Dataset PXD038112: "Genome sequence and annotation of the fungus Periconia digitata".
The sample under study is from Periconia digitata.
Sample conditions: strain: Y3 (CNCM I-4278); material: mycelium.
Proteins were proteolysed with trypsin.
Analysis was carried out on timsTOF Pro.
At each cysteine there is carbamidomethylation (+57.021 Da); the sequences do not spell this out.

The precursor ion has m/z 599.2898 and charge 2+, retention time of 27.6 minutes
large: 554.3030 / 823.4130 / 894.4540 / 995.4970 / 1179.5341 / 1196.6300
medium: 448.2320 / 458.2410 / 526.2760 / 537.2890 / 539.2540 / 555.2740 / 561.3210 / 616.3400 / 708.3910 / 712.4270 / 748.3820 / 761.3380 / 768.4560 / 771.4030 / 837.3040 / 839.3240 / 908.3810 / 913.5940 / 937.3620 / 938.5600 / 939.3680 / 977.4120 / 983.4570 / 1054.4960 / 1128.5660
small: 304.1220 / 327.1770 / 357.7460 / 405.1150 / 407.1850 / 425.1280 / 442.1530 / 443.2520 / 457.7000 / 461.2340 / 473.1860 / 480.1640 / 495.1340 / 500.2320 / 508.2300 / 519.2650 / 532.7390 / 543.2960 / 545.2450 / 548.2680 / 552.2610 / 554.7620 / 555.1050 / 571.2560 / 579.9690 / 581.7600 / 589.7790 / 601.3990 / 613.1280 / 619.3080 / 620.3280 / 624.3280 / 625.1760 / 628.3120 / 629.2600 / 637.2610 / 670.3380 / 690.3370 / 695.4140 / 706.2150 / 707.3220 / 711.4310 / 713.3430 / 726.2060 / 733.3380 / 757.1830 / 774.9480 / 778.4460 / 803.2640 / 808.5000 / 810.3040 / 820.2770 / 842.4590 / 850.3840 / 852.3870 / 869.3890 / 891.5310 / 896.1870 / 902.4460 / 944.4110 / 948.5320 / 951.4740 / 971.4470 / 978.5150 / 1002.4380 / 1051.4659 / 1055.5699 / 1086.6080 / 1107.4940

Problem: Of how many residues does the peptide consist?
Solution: It has 11 residues.

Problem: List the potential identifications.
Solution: AMTADFLAETK (very high, 99%)

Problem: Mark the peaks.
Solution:
- 448.2320: y_4
- 561.3210: y_5
- 708.3910: y_6
- 823.4130: y_7
- 894.4540: y_8
- 995.4970: y_9
- 637.2610: b_6
- 1051.4659: b_10
- 554.7620: y_10-H2O++
- 461.2340: int. FLAE

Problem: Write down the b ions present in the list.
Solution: b6 and b10.

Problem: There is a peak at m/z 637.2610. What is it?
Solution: The peak at m/z 637.2610 belongs to b_6, i.e. the first 6 residues (AMTADF), charge 1+.

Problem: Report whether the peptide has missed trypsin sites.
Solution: Missed sites: 0.